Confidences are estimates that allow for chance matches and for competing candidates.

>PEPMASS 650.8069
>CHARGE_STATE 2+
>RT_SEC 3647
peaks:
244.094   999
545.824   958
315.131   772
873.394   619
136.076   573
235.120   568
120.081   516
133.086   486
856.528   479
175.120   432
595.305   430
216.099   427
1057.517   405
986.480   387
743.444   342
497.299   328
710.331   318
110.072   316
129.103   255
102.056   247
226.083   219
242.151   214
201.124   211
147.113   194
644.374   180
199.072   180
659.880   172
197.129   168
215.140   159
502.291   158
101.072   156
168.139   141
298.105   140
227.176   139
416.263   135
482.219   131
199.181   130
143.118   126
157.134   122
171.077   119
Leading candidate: NEALYDIC[+57.0215]FR
Match confidence: 99%
Molecular formula: C57H85N15O18S
Monoisotopic mass: 1299.5918 Da
Matched intensity: 51%
Cleavages seen: 7 of 9
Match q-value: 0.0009
Neutral mass: 1299.599 Da
Specificity: one end was not made by the enzyme
Annotation:
102.056  E immonium
120.081  F immonium
136.076  Y immonium
175.120  y1
216.099  a2
226.083  b2-H2O
244.094  b2
298.105  b3-NH3
315.131  b3
482.219  y3
595.305  y4
710.331  y5
873.394  y6
986.480  y7
1057.517  y8

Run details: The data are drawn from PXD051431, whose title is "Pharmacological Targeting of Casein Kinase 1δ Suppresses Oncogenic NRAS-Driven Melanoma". Organism: Homo sapiens. Sample details: strain: SK-MEL-103; material: cells; treatment: bait: FLAG-S-NRAS Q61R; extract: tandem affinity purification (anti-FLAG then S-protein). The protein sample was treated with trypsin for digestion. Instrument = Q Exactive; fragmentation = HCD.